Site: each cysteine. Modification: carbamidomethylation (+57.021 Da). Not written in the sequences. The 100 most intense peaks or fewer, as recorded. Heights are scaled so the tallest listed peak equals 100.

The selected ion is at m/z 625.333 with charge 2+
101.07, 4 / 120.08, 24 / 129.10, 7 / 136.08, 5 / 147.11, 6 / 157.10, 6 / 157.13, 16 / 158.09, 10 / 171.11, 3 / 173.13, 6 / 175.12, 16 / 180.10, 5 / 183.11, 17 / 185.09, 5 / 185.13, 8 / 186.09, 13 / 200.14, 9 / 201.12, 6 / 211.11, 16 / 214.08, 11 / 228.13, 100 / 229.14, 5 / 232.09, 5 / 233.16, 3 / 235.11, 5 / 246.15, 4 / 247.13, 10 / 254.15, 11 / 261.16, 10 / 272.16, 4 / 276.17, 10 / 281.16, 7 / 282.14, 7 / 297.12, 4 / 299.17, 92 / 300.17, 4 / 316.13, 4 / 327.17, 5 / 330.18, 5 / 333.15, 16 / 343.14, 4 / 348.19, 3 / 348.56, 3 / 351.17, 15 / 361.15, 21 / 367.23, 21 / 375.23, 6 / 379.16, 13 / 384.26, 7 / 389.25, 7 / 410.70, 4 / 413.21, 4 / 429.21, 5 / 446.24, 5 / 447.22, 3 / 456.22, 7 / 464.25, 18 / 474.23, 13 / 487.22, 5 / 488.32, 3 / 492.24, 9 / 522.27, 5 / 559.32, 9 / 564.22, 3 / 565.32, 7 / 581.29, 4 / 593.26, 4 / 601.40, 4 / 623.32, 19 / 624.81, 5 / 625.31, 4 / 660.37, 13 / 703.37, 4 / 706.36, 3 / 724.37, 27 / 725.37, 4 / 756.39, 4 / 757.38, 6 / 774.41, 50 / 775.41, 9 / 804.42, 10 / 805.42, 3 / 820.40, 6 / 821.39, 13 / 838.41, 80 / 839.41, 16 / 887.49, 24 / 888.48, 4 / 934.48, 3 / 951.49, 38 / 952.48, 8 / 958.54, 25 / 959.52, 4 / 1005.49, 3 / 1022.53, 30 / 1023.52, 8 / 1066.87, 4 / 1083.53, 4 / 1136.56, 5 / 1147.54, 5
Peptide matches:
* LNALNTTM[+15.9949]VTR, 99%
Calculated mass: 1248.6496 Da; Share of listed intensity explained: 62%; Cleavages seen: 10 of 10; Species: Marchantia polymorpha; Residues whose order the peaks leave open: none
Peak assignments: {"157.13": "internal-AL-CO", "158.09": "y1-NH3", "173.13": "internal-VT-CO", "175.12": "y1", "183.11": "internal-VT-H2O", "185.13": "internal-AL", "186.09": "internal-NA", "200.14": "a2", "201.12": "internal-VT", "211.11": "b2-NH3", "228.13": "b2", "229.14": "b2 13C", "276.17": "y2", "281.16": "b3-H2O", "282.14": "b3-NH3", "299.17": "b3", "300.17": "b3 13C", "375.23": "y3", "410.70": "y7-H2O++", "413.21": "internal-NALN", "522.27": "y4", "559.32": "y5-CH4SO", "623.32": "y5", "660.37": "y6-CH4SO", "724.37": "y6", "725.37": "y6 13C", "774.41": "y7-CH4SO", "820.40": "y7-H2O", "821.39": "y7-NH3", "838.41": "y7", "839.41": "y7 13C", "887.49": "y8-CH4SO", "951.49": "y8", "958.54": "y9-CH4SO", "1022.53": "y9", "1136.56": "y10"}

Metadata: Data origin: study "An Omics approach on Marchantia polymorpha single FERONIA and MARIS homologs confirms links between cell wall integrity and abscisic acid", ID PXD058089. The biological source of the sample is Marchantia polymorpha. Protease: trypsin. Instrument: Q Exactive Plus, HCD.